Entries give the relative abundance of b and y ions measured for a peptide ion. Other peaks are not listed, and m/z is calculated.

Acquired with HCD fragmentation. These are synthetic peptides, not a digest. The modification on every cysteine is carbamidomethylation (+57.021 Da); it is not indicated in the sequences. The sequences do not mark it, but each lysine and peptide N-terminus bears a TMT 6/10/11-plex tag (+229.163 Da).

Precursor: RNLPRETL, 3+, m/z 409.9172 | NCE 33
615.346, 999 <y5+>
250.661, 571 <b2++>
132.102, 528 <y1+>
193.639, 500 <b1++>
518.293, 442 <y4+>
307.203, 271 <b3++>
233.150, 228 <y2+>
728.430, 200 <y6+>
842.473, 100 <y7+>
433.780, 86 <b5++>
308.177, 71 <y5++>
355.729, 57 <b4++>
548.825, 57 <b7++>
386.271, 43 <b1+>
613.398, 29 <b3+>

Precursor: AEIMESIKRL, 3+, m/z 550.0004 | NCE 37
423.292, 999 <y5++>
543.334, 749 <b3+>
674.374, 749 <b4+>
430.250, 500 <b2+>
803.417, 500 <b5+>
609.876, 250 <y8++>
680.899, 250 <b8++>
301.207, 125 <b1+>
553.334, 125 <y7++>
890.449, 125 <b6+>

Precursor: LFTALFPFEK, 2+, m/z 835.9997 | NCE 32
749.440, 999 <y4+>
775.492, 586 <b5+>
922.560, 517 <b6+>
896.508, 413 <y5+>
662.407, 379 <b4+>
343.254, 344 <b1+>
376.276, 241 <y1+>
490.323, 241 <b2+>
591.370, 207 <b3+>
1009.592, 172 <y6+>
1328.745, 172 <y9+>
1080.629, 138 <y7+>
1181.677, 138 <y8+>
505.318, 103 <y2+>
1295.724, 69 <b9+>
652.387, 34 <y3+>

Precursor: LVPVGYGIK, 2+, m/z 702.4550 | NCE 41
343.254, 999 <b1+>
442.323, 390 <b2+>
376.276, 280 <y1+>
962.587, 200 <y7+>
546.381, 150 <y3+>
766.466, 140 <y5+>
489.360, 60 <y2+>
709.445, 50 <y4+>
865.534, 40 <y6+>
1061.656, 30 <y8+>
539.375, 20 <b3+>
638.444, 20 <b4+>
695.465, 20 <b5+>
915.550, 20 <b7+>

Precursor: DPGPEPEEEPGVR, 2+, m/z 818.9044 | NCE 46
428.262, 999 <y4+>
345.197, 959 <b1+>
175.119, 609 <y1+>
912.442, 330 <y8+>
499.271, 200 <b3+>
1292.612, 190 <y12+>
725.367, 180 <b5+>
557.304, 140 <y5+>
686.347, 120 <y6+>
442.250, 70 <b2+>
1195.559, 40 <y11+>
274.187, 30 <y2+>
331.209, 30 <y3+>
815.389, 30 <y7+>
951.462, 30 <b7+>
1138.537, 30 <y10+>
596.324, 20 <b4+>
1080.505, 20 <b8+>

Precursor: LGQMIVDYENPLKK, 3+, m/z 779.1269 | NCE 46
528.334, 999 <b3+>
659.375, 919 <b4+>
986.554, 450 <b7+>
376.276, 420 <y1+>
772.459, 400 <b5+>
400.276, 290 <b2+>
343.254, 280 <b1+>
472.339, 210 <y4++>
943.670, 210 <y4+>
733.534, 160 <y2+>
871.527, 130 <b6+>
846.618, 50 <y3+>
1149.618, 50 <b8+>
675.413, 40 <y7++>
1057.713, 40 <y5+>
1278.660, 40 <b9+>
1392.703, 40 <b10+>
367.270, 30 <y2++>
423.812, 20 <y3++>
1186.756, 20 <y6+>
593.882, 10 <y6++>
732.927, 10 <y8++>
1349.819, 10 <y7+>
1464.846, 10 <y8+>
1563.915, 10 <y9+>

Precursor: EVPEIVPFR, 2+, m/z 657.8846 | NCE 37
359.213, 999 <b1+>
857.488, 799 <y7+>
458.281, 766 <b2+>
684.377, 699 <b4+>
797.461, 566 <b5+>
175.119, 433 <y1+>
896.529, 366 <b6+>
956.556, 333 <y8+>
419.240, 300 <y3+>
631.393, 300 <y5+>
518.309, 100 <y4+>
760.435, 67 <y6+>
1140.650, 67 <b8+>
555.334, 33 <b3+>

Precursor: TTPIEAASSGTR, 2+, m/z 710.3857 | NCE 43
331.218, 999 <b1+>
175.119, 749 <y1+>
432.266, 609 <b2+>
649.326, 300 <y7+>
988.506, 240 <y10+>
771.445, 230 <b5+>
642.402, 180 <b4+>
333.188, 140 <y3+>
420.220, 130 <y4+>
778.369, 110 <y8+>
842.482, 110 <b6+>
276.167, 80 <y2+>
507.252, 80 <y5+>
578.289, 80 <y6+>
1089.553, 50 <y11+>
891.453, 40 <y9+>
913.519, 40 <b7+>
1245.652, 40 <b11+>
1000.551, 20 <b8+>
529.318, 10 <b3+>

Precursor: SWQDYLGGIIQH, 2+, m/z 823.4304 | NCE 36
156.077, 999 <y1+>
746.367, 589 <b4+>
1136.557, 490 <b8+>
909.430, 330 <b5+>
1022.514, 170 <b6+>
1249.641, 160 <b9+>
1079.536, 130 <b7+>
317.202, 90 <b1+>
397.219, 80 <y3+>
503.282, 80 <b2+>
631.340, 80 <b3+>
284.135, 70 <y2+>
1362.725, 50 <b10+>
1490.784, 50 <b11+>

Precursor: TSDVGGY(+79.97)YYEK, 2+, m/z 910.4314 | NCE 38
533.277, 999 <b3+>
376.276, 579 <y1+>
505.318, 230 <y2+>
331.218, 220 <b1+>
632.345, 200 <b4+>
668.382, 160 <y3+>
831.445, 140 <y4+>
418.250, 110 <b2+>
689.367, 110 <b5+>
1188.518, 100 <y7+>
746.388, 90 <b6+>
989.418, 90 <b7+>
1287.586, 90 <y8+>
1131.496, 50 <y6+>
1152.481, 40 <b8+>
1315.545, 30 <b9+>
1444.587, 30 <b10+>
1489.645, 30 <y10+>